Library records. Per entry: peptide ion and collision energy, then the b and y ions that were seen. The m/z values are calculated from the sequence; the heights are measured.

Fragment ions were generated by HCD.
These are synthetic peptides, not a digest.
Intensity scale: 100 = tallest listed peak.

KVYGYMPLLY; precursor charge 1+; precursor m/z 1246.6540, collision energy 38
<pre>
peak 182.081 I=24 y(1)
peak 228.171 I=44 b(2)
peak 295.165 I=100 y(2)
peak 391.234 I=54 b(3)
peak 408.249 I=13 y(3)
peak 448.255 I=31 b(4)
peak 505.302 I=43 y(4)
peak 611.319 I=98 b(5)
peak 742.359 I=44 b(6)
peak 839.412 I=15 b(7)
</pre>

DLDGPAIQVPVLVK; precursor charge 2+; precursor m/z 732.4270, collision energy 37
<pre>
peak 147.113 I=20 y(1)
peak 229.118 I=22 b(2)
peak 246.181 I=18 y(2)
peak 344.145 I=8 b(3)
peak 359.265 I=21 y(3)
peak 401.167 I=5 b(4)
peak 458.334 I=3 y(4)
peak 532.347 I=4 y(10)(2+)
peak 555.386 I=100 y(5)
peak 569.257 I=6 b(6)
peak 654.455 I=27 y(6)
peak 682.341 I=3 b(7)
peak 782.513 I=30 y(7)
peak 895.598 I=21 y(8)
peak 909.468 I=2 b(9)
peak 966.635 I=13 y(9)
peak 1063.687 I=9 y(10)
peak 1120.709 I=7 y(11)
peak 1235.736 I=4 y(12)
</pre>

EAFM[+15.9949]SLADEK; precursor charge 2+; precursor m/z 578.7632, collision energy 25
<pre>
peak 147.113 I=39 y(1)
peak 201.087 I=41 b(2)
peak 276.155 I=71 y(2)
peak 348.155 I=14 b(3)
peak 391.182 I=51 y(3)
peak 405.189 I=11 y(7)(2+)
peak 462.219 I=74 y(4)
peak 478.723 I=29 y(8)(2+)
peak 495.191 I=3 b(4)
peak 514.242 I=4 y(9)(2+)
peak 575.304 I=31 y(5)
peak 662.336 I=100 y(6)
peak 809.371 I=27 y(7)
peak 956.439 I=9 y(8)
</pre>

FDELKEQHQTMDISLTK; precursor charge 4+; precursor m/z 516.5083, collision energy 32
<pre>
peak 147.113 I=27 y(1)
peak 224.642 I=5 y(4)(2+)
peak 248.160 I=74 y(2)
peak 263.103 I=32 b(2)
peak 281.184 I=1 y(5)(2+)
peak 361.245 I=31 y(3)
peak 385.852 I=4 b(9)(3+)
peak 392.145 I=27 b(3)
peak 419.535 I=6 b(10)(3+)
peak 448.277 I=100 y(4)
peak 501.558 I=6 b(12)(3+)
peak 505.229 I=13 b(4)
peak 514.246 I=7 b(8)(2+)
peak 520.268 I=2 y(13)(3+)
peak 557.963 I=6 y(14)(3+)
peak 561.361 I=26 y(5)
peak 578.275 I=21 b(9)(2+)
peak 587.300 I=4 y(10)(2+)
peak 600.977 I=2 y(15)(3+)
peak 628.799 I=20 b(10)(2+)
peak 633.324 I=12 b(5)
peak 639.319 I=20 y(16)(3+)
peak 651.330 I=6 y(11)(2+)
peak 676.388 I=43 y(6)
peak 694.319 I=6 b(11)(2+)
peak 715.851 I=4 y(12)(2+)
peak 751.833 I=74 b(12)(2+)
peak 762.367 I=5 b(6)
peak 779.898 I=8 y(13)(2+)
peak 807.428 I=12 y(7)
peak 836.440 I=6 y(14)(2+)
peak 890.425 I=5 b(7)
peak 908.476 I=14 y(8)
peak 1027.484 I=10 b(8)
peak 1036.534 I=2 y(9)
</pre>

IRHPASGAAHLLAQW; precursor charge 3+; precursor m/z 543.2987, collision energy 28
<pre>
peak 205.097 I=59 y(1)
peak 252.656 I=3 b(4)(2+)
peak 270.192 I=6 b(2)
peak 288.174 I=19 b(5)(2+)
peak 331.690 I=5 b(6)(2+)
peak 333.156 I=6 y(2)
peak 360.201 I=3 b(7)(2+)
peak 395.720 I=4 b(8)(2+)
peak 404.193 I=2 y(3)
peak 407.251 I=23 b(3)
peak 431.238 I=4 b(9)(2+)
peak 499.768 I=77 b(10)(2+)
peak 556.310 I=85 b(11)(2+)
peak 575.341 I=3 b(5)
peak 611.322 I=2 y(12)(2+)
peak 612.852 I=77 b(12)(2+)
peak 648.370 I=100 b(13)(2+)
peak 662.373 I=1 b(6)
peak 712.399 I=78 b(14)(2+)
peak 719.395 I=1 b(7)
peak 790.432 I=2 b(8)
peak 861.469 I=9 b(9)
peak 909.494 I=1 y(8)
peak 998.528 I=3 b(10)
peak 1053.548 I=3 y(10)
</pre>

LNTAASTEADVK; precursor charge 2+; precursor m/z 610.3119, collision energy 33
<pre>
peak 147.113 I=13 y(1)
peak 228.134 I=63 b(2)
peak 246.181 I=33 y(2)
peak 329.182 I=24 b(3)
peak 361.208 I=10 y(3)
peak 400.219 I=3 b(4)
peak 432.245 I=17 y(4)
peak 553.770 I=1 y(11)(2+)
peak 561.288 I=10 y(5)
peak 662.336 I=20 y(6)
peak 749.368 I=65 y(7)
peak 820.405 I=100 y(8)
peak 891.442 I=57 y(9)
peak 992.490 I=63 y(10)
peak 1106.532 I=10 y(11)
</pre>

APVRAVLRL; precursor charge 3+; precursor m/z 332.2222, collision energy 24
<pre>
peak 169.097 I=1 b(2)
peak 364.250 I=3 y(6)(2+)
peak 401.287 I=3 y(3)
peak 413.785 I=41 y(7)(2+)
peak 462.311 I=100 y(8)(2+)
peak 571.393 I=1 y(5)
</pre>

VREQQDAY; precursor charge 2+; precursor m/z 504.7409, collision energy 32
<pre>
peak 182.081 I=61 y(1)
peak 253.118 I=11 y(2)
peak 256.177 I=7 b(2)
peak 257.143 I=3 b(4)(2+)
peak 321.172 I=5 b(5)(2+)
peak 378.685 I=9 b(6)(2+)
peak 385.219 I=5 b(3)
peak 513.278 I=20 b(4)
peak 641.337 I=14 b(5)
peak 756.363 I=100 b(6)
peak 827.401 I=43 b(7)
</pre>

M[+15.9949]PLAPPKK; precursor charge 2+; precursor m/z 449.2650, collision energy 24
<pre>
peak 147.113 I=36 y(1)
peak 245.095 I=36 b(2)
peak 275.208 I=3 y(2)
peak 358.180 I=37 b(3)
peak 372.261 I=9 y(3)
peak 375.747 I=26 y(7)(2+)
peak 429.217 I=39 b(4)
peak 469.313 I=100 y(4)
peak 526.269 I=8 b(5)
peak 540.350 I=65 y(5)
peak 623.322 I=3 b(6)
peak 653.434 I=44 y(6)
peak 750.487 I=41 y(7)
</pre>

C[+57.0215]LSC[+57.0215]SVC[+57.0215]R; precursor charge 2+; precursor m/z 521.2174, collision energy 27
<pre>
peak 175.119 I=9 y(1)
peak 274.122 I=25 b(2)
peak 335.150 I=8 y(2)
peak 361.154 I=13 b(3)
peak 384.660 I=1 y(6)(2+)
peak 434.218 I=6 y(3)
peak 521.250 I=49 y(4)
peak 681.281 I=25 y(5)
peak 768.313 I=100 y(6)
peak 881.397 I=6 y(7)
</pre>

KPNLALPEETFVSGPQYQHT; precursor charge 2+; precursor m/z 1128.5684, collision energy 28
<pre>
peak 226.155 I=10 b(2)
peak 257.124 I=29 y(2)
peak 340.198 I=3 b(3)
peak 385.183 I=7 y(3)
peak 453.282 I=10 b(4)
peak 524.319 I=26 b(5)
peak 548.246 I=7 y(4)
peak 637.403 I=100 b(6)
peak 734.456 I=2 b(7)
peak 773.358 I=12 y(6)
peak 810.370 I=2 y(14)(2+)
peak 830.379 I=16 y(7)
peak 854.949 I=2 b(16)(2+)
peak 863.499 I=5 b(8)
peak 917.411 I=21 y(8)
peak 936.481 I=3 b(17)(2+)
peak 992.541 I=5 b(9)
peak 1000.510 I=3 b(18)(2+)
peak 1015.995 I=2 y(18)(2+)
peak 1016.480 I=6 y(9)
peak 1064.521 I=7 y(19)(2+)
peak 1069.039 I=21 b(19)(2+)
peak 1093.589 I=3 b(10)
peak 1163.548 I=4 y(10)
peak 1240.657 I=3 b(11)
peak 1264.596 I=5 y(11)
peak 1339.726 I=9 b(12)
peak 1393.638 I=1 y(12)
peak 1426.758 I=3 b(13)
peak 1619.734 I=8 y(14)
</pre>

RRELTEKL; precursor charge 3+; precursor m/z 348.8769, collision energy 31
<pre>
peak 132.102 I=52 y(1)
peak 157.108 I=10 b(2)(2+)
peak 221.630 I=44 b(3)(2+)
peak 260.197 I=8 y(2)
peak 278.172 I=19 b(4)(2+)
peak 313.210 I=9 b(2)
peak 328.696 I=35 b(5)(2+)
peak 389.239 I=3 y(3)
peak 393.217 I=100 b(6)(2+)
peak 442.252 I=3 b(3)
peak 457.264 I=60 b(7)(2+)
peak 490.287 I=5 y(4)
peak 555.336 I=4 b(4)
peak 656.384 I=3 b(5)
peak 785.426 I=6 b(6)
</pre>

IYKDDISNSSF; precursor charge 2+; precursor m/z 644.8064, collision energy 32
<pre>
peak 166.086 I=100 y(1)
peak 253.118 I=73 y(2)
peak 277.155 I=16 b(2)
peak 340.150 I=7 y(3)
peak 405.250 I=3 b(3)
peak 475.235 I=5 b(8)(2+)
peak 518.751 I=5 b(9)(2+)
peak 520.277 I=11 b(4)
peak 635.304 I=37 b(5)
peak 748.388 I=29 b(6)
peak 835.420 I=18 b(7)
peak 949.463 I=14 b(8)
peak 1012.458 I=26 y(9)
peak 1036.495 I=10 b(9)
peak 1123.527 I=7 b(10)
peak 1175.521 I=18 y(10)
</pre>

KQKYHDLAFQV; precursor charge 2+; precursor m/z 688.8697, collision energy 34
<pre>
peak 118.086 I=21 y(1)
peak 246.145 I=55 y(2)
peak 257.161 I=38 b(2)
peak 343.193 I=12 b(5)(2+)
peak 385.256 I=10 b(3)
peak 393.213 I=17 y(3)
peak 400.706 I=17 b(6)(2+)
peak 457.248 I=50 b(7)(2+)
peak 492.767 I=100 b(8)(2+)
peak 548.319 I=14 b(4)
peak 566.301 I=83 b(9)(2+)
peak 630.330 I=52 b(10)(2+)
peak 685.378 I=24 b(5)
peak 800.405 I=31 b(6)
peak 829.420 I=10 y(7)
peak 913.489 I=31 b(7)
peak 984.526 I=76 b(8)
peak 1120.579 I=50 y(9)
peak 1131.595 I=69 b(9)
peak 1248.637 I=21 y(10)
</pre>